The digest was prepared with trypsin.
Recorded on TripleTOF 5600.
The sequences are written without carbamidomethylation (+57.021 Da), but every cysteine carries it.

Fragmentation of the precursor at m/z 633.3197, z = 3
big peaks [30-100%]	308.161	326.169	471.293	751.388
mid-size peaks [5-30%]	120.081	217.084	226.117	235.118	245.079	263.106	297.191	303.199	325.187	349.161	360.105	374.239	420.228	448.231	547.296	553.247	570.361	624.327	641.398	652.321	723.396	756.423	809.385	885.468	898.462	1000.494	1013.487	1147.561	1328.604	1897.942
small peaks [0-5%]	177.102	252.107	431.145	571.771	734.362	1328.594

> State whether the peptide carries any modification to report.
No, none.

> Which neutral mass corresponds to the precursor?
Mass (neutral) 1896.937 Da, computed as (m/z − 1.00728) × 3.

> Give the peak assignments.
120.081,imm(F)
177.102,a2
226.117,int PAG
235.118,int PH
245.079,int DE
252.107,int HN
303.199,y3
325.187,int VPAG
349.161,int PHN
360.105,int DED
374.239,y4
448.231,int PHNV
471.293,y5
547.296,int PHNVV
553.247,b5
570.361,y6
571.771,b10(2+)
624.327,a6
641.398,y7
652.321,b6
723.396,a7
734.362,b7-NH3
751.388,b7
756.423,y8
885.468,y9
898.462,b8
1000.494,y10
1013.487,b9
1147.561,y11
1328.594,b12
1897.942,precursor

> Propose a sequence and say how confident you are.
GFPHNVVFDEDAVPAGVK
P(correct): 99%

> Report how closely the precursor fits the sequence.
m/z calculated: 633.3196. Resulting error: +0.1 ppm.

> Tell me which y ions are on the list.
y3, y4, y5, y6, y7, y8, y9, y10 and y11.

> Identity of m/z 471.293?
At m/z 471.293: y5, corresponding to the last 5 residues (PAGVK), charge 1+.

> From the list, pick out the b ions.
b5, b6, b7, b8, b9, b10 and b12.